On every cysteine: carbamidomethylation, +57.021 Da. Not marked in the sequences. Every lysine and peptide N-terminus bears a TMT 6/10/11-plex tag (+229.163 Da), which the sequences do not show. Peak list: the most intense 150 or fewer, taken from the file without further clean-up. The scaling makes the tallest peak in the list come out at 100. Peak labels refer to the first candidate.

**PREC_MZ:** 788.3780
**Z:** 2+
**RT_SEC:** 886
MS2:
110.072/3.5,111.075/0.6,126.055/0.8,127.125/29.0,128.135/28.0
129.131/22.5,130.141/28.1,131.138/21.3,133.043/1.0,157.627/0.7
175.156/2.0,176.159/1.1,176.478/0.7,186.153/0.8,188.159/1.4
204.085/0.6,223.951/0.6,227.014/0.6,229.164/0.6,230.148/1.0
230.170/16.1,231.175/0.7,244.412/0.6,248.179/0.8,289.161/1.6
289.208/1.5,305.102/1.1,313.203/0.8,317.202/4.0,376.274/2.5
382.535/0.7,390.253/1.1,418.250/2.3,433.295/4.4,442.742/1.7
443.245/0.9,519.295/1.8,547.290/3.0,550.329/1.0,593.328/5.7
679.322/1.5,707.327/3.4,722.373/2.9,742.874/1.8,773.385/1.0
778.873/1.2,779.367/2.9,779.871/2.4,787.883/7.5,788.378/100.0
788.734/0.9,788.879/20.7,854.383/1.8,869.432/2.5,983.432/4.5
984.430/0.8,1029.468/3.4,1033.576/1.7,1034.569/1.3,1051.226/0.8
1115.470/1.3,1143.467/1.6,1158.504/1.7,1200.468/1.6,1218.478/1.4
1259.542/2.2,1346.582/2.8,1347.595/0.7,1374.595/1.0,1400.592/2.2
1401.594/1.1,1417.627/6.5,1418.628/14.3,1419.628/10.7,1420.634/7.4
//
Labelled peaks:
- prec++, 788.378
- reporter, 127.125
- reporter, 130.141
- reporter, 128.135
- reporter, 129.131
- reporter, 131.138
- prec++ isotope, 788.879
- intact tag, 230.170
- y3+, 593.328
- b6+, 983.432
- y2+, 433.295
- b1+, 317.202
- b4+, 707.327
- y6+, 1029.468
- b3+, 547.290
- prec-H2O++, 779.367
- y4+, 722.373
- y5+, 869.432
- y1+, 376.274
- prec-H2O++ isotope, 779.871
- b2+, 418.250
- y8+, 1259.542
- a3+, 519.295
- b5+, 854.383
- y7+, 1158.504
- b7+, 1143.467
- b8+, 1200.468
- a1+, 289.208
- a4+, 679.322
- a7+, 1115.470
- a2+, 390.253
- imm. C(cam), 133.043
- b6+ isotope, 984.430
- intact tag isotope, 231.175
Putative peptide: STECFECGK, probability 99%
Chemical formula: C60[13C]8H108N14[15N]2O22S2
Theoretical neutral mass: 1574.7475 Da
Mass error: -3.8 ppm
Share of listed intensity explained: 79%
Backbone bonds with an ion: 8 of 8
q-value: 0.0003
Protein match: Zinc finger protein 516 (ZNF516, A0A8V0XYX3)
Position in protein: 543-551
Precursor neutral mass: 1574.741 Da

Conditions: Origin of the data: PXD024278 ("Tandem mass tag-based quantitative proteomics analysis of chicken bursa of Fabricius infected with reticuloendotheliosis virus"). Derived from Gallus gallus. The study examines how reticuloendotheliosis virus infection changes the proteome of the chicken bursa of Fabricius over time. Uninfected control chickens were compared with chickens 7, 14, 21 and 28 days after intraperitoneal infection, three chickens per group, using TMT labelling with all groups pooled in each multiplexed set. The sample: strain: specific-pathogen-free chicken; material: bursa of Fabricius; fraction: 5. The sample was digested using trypsin. The fragmentation method was HCD, and the measurements were made on Q Exactive Plus.